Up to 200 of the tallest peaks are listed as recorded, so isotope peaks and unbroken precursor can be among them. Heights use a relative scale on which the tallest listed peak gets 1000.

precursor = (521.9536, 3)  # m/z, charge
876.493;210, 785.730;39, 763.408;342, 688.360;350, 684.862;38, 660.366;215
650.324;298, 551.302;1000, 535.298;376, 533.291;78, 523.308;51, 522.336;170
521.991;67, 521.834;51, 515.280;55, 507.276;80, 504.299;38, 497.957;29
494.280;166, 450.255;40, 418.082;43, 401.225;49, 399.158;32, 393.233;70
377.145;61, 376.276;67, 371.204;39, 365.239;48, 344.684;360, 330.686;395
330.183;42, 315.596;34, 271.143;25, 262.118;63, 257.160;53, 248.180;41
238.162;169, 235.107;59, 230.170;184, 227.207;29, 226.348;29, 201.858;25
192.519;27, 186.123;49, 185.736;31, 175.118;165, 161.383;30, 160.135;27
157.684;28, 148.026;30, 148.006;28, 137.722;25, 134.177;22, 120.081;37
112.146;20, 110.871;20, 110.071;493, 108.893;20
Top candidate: none found

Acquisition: The digesting enzyme was trypsin. Run on Orbitrap Fusion Lumos.